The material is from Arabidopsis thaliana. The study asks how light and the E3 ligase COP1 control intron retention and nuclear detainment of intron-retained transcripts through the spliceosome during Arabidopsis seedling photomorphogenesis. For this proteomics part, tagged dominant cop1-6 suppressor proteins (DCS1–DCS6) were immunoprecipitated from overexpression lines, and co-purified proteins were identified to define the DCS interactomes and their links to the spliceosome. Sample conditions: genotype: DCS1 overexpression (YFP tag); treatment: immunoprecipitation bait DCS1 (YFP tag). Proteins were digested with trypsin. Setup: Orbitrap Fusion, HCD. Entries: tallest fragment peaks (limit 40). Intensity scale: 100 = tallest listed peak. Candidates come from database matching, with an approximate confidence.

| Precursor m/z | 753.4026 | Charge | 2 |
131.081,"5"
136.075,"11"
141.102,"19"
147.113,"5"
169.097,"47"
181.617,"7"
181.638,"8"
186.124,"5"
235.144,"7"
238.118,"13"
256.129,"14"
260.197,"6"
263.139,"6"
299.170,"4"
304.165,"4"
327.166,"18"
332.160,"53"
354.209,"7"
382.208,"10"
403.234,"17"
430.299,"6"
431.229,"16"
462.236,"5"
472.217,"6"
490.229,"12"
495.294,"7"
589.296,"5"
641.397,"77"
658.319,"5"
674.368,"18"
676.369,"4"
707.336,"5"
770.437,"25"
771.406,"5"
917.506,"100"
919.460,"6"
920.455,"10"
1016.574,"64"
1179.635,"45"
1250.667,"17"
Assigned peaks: a2 at 131.081 | imm. Y at 136.075 | int. PA-CO at 141.102 | y1 at 147.113 | int. PA at 169.097 | int. YV-CO at 235.144 | b3-H2O at 238.118 | b3 at 256.129 | y2 at 260.197 | int. YV at 263.139 | a4 at 299.170 | b4 at 327.166 | int. PAY at 332.160 | int. PNGL at 382.208 | y4 at 430.299 | int. PAYV at 431.229 | a5 at 462.236 | b5-H2O at 472.217 | b5 at 490.229 | int. PNGLL at 495.294 | b6 at 589.296 | y6 at 641.397 | y12 2+ at 674.368 | int. PAYVFE at 707.336 | y7 at 770.437 | y8 at 917.506 | y9 at 1016.574 | y10 at 1179.635 | y11 at 1250.667
Top hit: ASPAYVFEPNGLLK [secure, 99%]
Mods: none; Theoretical neutral mass: 1504.7926 Da; Precursor error: -1.3 ppm; Cleavages seen: 10 of 13; Termini: one end was not made by the enzyme; Order taken from the database: A1-S2, P9-N10, G11-L12